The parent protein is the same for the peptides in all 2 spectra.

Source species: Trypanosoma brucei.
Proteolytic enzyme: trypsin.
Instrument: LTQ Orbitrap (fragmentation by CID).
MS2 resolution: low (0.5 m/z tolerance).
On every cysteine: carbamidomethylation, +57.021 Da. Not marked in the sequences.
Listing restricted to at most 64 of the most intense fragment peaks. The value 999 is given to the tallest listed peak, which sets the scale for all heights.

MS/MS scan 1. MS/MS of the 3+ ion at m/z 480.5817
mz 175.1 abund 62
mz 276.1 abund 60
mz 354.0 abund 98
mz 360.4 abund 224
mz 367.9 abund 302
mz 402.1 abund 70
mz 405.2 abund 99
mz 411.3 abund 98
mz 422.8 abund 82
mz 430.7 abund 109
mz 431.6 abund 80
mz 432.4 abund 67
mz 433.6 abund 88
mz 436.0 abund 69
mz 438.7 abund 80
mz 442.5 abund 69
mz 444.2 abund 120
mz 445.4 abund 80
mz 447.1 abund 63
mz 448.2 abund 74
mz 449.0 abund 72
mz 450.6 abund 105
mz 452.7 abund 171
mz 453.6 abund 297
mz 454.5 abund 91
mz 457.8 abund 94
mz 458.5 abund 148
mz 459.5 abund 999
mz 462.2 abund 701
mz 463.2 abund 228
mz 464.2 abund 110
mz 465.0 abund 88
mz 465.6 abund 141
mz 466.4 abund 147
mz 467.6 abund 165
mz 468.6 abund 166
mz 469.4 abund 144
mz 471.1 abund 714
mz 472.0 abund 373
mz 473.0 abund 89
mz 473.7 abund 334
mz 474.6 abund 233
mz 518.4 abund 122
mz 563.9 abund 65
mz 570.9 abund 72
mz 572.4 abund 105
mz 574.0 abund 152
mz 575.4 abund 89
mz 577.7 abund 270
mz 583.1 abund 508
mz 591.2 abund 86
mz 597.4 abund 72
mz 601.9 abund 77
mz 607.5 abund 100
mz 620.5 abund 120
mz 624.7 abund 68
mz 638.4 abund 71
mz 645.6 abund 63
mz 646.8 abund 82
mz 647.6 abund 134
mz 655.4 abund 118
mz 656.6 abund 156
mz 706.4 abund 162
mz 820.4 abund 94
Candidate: M[Oxidation]KETAENFLGRK (confidence 0.99)
Assigned peaks:
mz 175.1 abund 62 "n/a"
mz 276.1 abund 60 "n/a"
mz 354.0 abund 98 "b6++"
mz 360.4 abund 224 "y3"
mz 367.9 abund 302 "y6++"
mz 402.1 abund 70 "b7-H2O++"
mz 405.2 abund 99 "n/a"
mz 411.3 abund 98 "n/a"
mz 422.8 abund 82 "n/a"
mz 430.7 abund 109 "n/a"
mz 431.6 abund 80 "n/a"
mz 432.4 abund 67 "n/a"
mz 433.6 abund 88 "n/a"
mz 436.0 abund 69 "n/a"
mz 438.7 abund 80 "n/a"
mz 442.5 abund 69 "n/a"
mz 444.2 abund 120 "n/a"
mz 445.4 abund 80 "n/a"
mz 447.1 abund 63 "n/a"
mz 448.2 abund 74 "n/a"
mz 449.0 abund 72 "n/a"
mz 450.6 abund 105 "n/a"
mz 452.7 abund 171 "n/a"
mz 453.6 abund 297 "n/a"
mz 454.5 abund 91 "n/a"
mz 457.8 abund 94 "n/a"
mz 458.5 abund 148 "n/a"
mz 459.5 abund 999 "n/a"
mz 462.2 abund 701 "n/a"
mz 463.2 abund 228 "n/a"
mz 464.2 abund 110 "n/a"
mz 465.0 abund 88 "n/a"
mz 465.6 abund 141 "n/a"
mz 466.4 abund 147 "n/a"
mz 467.6 abund 165 "n/a"
mz 468.6 abund 166 "n/a"
mz 469.4 abund 144 "n/a"
mz 471.1 abund 714 "n/a"
mz 472.0 abund 373 "n/a"
mz 473.0 abund 89 "n/a"
mz 473.7 abund 334 "y4"
mz 474.6 abund 233 "n/a"
mz 518.4 abund 122 "y9++"
mz 563.9 abund 65 "n/a"
mz 570.9 abund 72 "n/a"
mz 572.4 abund 105 "n/a"
mz 574.0 abund 152 "n/a"
mz 575.4 abund 89 "n/a"
mz 577.7 abund 270 "n/a"
mz 583.1 abund 508 "y10++"
mz 591.2 abund 86 "n/a"
mz 597.4 abund 72 "n/a"
mz 601.9 abund 77 "n/a"
mz 607.5 abund 100 "n/a"
mz 620.5 abund 120 "y5"
mz 624.7 abund 68 "n/a"
mz 638.4 abund 71 "n/a"
mz 645.6 abund 63 "n/a"
mz 646.8 abund 82 "n/a"
mz 647.6 abund 134 "n/a"
mz 655.4 abund 118 "n/a"
mz 656.6 abund 156 "n/a"
mz 706.4 abund 162 "b6"
mz 820.4 abund 94 "b7"

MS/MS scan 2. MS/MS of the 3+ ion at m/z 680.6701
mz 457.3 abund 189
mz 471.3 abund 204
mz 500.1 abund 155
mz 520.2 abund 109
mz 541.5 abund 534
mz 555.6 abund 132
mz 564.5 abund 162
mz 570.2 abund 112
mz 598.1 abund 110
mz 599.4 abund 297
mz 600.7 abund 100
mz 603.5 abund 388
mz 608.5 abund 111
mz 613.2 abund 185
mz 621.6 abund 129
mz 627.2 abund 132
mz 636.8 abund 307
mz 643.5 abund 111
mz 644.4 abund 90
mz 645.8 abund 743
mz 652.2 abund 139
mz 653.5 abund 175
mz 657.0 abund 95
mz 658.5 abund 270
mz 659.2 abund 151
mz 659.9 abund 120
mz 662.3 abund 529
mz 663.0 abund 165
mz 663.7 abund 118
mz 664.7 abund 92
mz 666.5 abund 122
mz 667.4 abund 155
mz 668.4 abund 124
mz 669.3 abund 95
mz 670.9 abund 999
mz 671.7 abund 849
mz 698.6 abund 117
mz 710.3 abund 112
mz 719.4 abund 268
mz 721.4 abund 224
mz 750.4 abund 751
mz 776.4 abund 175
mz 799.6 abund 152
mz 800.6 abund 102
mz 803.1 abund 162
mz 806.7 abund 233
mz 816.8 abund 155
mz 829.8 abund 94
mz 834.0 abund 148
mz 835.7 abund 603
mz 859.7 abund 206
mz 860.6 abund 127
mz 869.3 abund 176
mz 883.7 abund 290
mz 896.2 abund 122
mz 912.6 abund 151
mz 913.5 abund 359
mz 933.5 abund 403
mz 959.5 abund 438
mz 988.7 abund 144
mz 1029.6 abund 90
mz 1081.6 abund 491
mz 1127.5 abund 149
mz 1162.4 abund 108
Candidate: KVSNAVVTCPAYFNDAQR (confidence 0.99)
Assigned peaks:
mz 457.3 abund 189 "y7++"
mz 471.3 abund 204 "y4-H2O or b9-H2O++"
mz 500.1 abund 155 "n/a"
mz 520.2 abund 109 "n/a"
mz 541.5 abund 534 "y9++"
mz 555.6 abund 132 "n/a"
mz 564.5 abund 162 "b11++"
mz 570.2 abund 112 "n/a"
mz 598.1 abund 110 "n/a"
mz 599.4 abund 297 "b6"
mz 600.7 abund 100 "n/a"
mz 603.5 abund 388 "y5"
mz 608.5 abund 111 "n/a"
mz 613.2 abund 185 "n/a"
mz 621.6 abund 129 "y10++"
mz 627.2 abund 132 "n/a"
mz 636.8 abund 307 "n/a"
mz 643.5 abund 111 "n/a"
mz 644.4 abund 90 "n/a"
mz 645.8 abund 743 "b12++"
mz 652.2 abund 139 "n/a"
mz 653.5 abund 175 "n/a"
mz 657.0 abund 95 "n/a"
mz 658.5 abund 270 "n/a"
mz 659.2 abund 151 "n/a"
mz 659.9 abund 120 "n/a"
mz 662.3 abund 529 "n/a"
mz 663.0 abund 165 "n/a"
mz 663.7 abund 118 "n/a"
mz 664.7 abund 92 "n/a"
mz 666.5 abund 122 "n/a"
mz 667.4 abund 155 "n/a"
mz 668.4 abund 124 "n/a"
mz 669.3 abund 95 "n/a"
mz 670.9 abund 999 "n/a"
mz 671.7 abund 849 "n/a"
mz 698.6 abund 117 "b7"
mz 710.3 abund 112 "n/a"
mz 719.4 abund 268 "b13++"
mz 721.4 abund 224 "y12++"
mz 750.4 abund 751 "y6"
mz 776.4 abund 175 "n/a"
mz 799.6 abund 152 "b8"
mz 800.6 abund 102 "b8 13C"
mz 803.1 abund 162 "n/a"
mz 806.7 abund 233 "y14++"
mz 816.8 abund 155 "n/a"
mz 829.8 abund 94 "n/a"
mz 834.0 abund 148 "b15++"
mz 835.7 abund 603 "n/a"
mz 859.7 abund 206 "n/a"
mz 860.6 abund 127 "n/a"
mz 869.3 abund 176 "n/a"
mz 883.7 abund 290 "n/a"
mz 896.2 abund 122 "n/a"
mz 912.6 abund 151 "n/a"
mz 913.5 abund 359 "y7"
mz 933.5 abund 403 "b17++"
mz 959.5 abund 438 "b9"
mz 988.7 abund 144 "n/a"
mz 1029.6 abund 90 "n/a"
mz 1081.6 abund 491 "y9"
mz 1127.5 abund 149 "n/a"
mz 1162.4 abund 108 "n/a"

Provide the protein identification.
Heat shock 70 kDa protein, mitochondrial, putative (Tb06.4F7.750, Q585X3).

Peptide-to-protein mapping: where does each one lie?
MKETAENFLGRK (148-159), KVSNAVVTCPAYFNDAQR (159-176).

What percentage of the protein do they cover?
Coverage: 29 of 657 residues, 4%.